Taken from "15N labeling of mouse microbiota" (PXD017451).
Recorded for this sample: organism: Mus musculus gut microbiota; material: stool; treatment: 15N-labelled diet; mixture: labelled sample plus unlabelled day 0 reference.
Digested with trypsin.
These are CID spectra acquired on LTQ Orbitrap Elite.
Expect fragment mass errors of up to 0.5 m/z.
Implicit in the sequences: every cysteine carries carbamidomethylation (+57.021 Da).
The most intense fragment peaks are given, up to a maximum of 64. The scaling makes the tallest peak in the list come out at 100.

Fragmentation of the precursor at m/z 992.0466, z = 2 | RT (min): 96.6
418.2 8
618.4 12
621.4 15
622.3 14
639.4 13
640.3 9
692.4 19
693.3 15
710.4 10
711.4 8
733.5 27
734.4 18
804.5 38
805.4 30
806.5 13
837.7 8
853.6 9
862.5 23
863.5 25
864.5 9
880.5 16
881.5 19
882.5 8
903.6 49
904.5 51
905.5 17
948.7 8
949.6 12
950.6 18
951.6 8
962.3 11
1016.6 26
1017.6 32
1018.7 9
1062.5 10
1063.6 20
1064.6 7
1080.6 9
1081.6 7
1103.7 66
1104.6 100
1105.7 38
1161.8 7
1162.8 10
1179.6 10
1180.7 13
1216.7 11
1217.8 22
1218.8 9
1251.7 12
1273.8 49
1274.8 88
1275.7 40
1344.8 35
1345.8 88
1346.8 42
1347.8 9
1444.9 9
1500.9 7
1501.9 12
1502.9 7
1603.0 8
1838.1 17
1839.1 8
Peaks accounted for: 418.2 (y4) | 618.4 (y6 +SL) | 733.5 (y7 +D) | 804.5 (y8 +A) | 903.6 (y9 +V) | 1016.6 (y10 +I) | 1103.7 (y11 +S) | 1216.7 (y12 +L) | 1273.8 (y13 +G) | 1344.8 (y14 +A) | 1500.9 (y16 +GV) | 639.4 (b6) | 710.4 (b7 +A) | 880.5 (b9 +GL) | 1080.6 (b11 +SI) | 1179.6 (b12 +V) | 621.4 (b6-H2O) | 692.4 (b7-H2O) | 862.5 (b9-H2O) | 863.5 (b9-NH3) | 949.6 (b10-H2O) | 1062.5 (b11-H2O) | 1161.8 (b12-H2O) | 864.5 (b9-NH3 iso1) | 1081.6 (b11 iso1)
ID: YFATGVAGLSIVADSLSAIK (99%)
PTMs: none
Chemical formula: C91H147N21O28
Precursor error: +3.1 ppm
Explained intensity: 37%
Stretches of unproven order: Y1-T4, G5-V6, S15-L16, S17-K20